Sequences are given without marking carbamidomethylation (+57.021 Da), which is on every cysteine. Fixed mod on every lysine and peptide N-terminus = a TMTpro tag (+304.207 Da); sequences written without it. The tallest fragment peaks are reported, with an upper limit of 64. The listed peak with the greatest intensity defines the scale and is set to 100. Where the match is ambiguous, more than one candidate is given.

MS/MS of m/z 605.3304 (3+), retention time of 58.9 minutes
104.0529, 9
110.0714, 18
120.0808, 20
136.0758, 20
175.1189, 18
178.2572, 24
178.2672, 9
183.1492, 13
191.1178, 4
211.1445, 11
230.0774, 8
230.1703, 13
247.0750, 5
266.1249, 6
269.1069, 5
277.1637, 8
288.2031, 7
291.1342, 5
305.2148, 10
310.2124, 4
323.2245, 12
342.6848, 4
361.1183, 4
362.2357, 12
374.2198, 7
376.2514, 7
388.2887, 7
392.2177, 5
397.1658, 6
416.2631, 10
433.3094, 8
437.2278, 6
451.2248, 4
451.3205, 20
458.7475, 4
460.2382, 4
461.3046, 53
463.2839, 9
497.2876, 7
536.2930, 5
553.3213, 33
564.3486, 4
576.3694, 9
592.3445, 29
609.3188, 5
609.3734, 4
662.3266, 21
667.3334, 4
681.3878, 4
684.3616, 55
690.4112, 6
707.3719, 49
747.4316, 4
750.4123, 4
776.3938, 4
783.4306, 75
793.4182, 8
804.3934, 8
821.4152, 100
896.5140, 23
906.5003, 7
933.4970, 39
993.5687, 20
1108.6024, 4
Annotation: y1 175.1189 | y2 288.2031 | y3 416.2631 | y4 553.3213 | y4^2+ 277.1637 | y5 684.3616 | y5^2+ 342.6848 | y6 783.4306 | y6^2+ 392.2177 | y7 896.5140 | y8 993.5687 | y8^2+ 497.2876 | b1 362.2357 | b2 461.3046 | b3 592.3445 | b4 707.3719 | b5 821.4152 | y4-NH3 536.2930 | y5-NH3 667.3334 | b5-NH3 804.3934 | a2 433.3094 | a3 564.3486 | a5 793.4182 | int PL-CO 183.1492 | int PL 211.1445 | int DN 230.0774 | int MD 247.0750 | int HQ 266.1249 | int MH 269.1069 | int PLV 310.2124 | int MDN 361.1183 | int MHQ 397.1658 | immonium M 104.0529 | immonium H 110.0714 | tag ion 305.2148
Rank 1: GVMDNPLVMHQLR [confident, 99%]
Chemical formula: C72[13C]7H133N21[15N]2O21S2; Monoisotopic mass: 1812.9663 Da; Error: +1.7 ppm; Measured neutral mass: 1812.969 Da; Peptide ends: one end was not made by the enzyme; Stretches of unproven order: none

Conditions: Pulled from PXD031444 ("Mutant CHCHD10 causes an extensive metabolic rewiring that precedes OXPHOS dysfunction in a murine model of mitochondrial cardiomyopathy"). The biological material was derived from Mus musculus. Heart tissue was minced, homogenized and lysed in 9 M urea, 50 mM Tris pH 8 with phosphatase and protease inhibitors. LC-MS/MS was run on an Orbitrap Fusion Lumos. Experimental condition: material: heart. Proteolysis was carried out with trypsin. MS/MS on Orbitrap Fusion Lumos, fragmentation by HCD.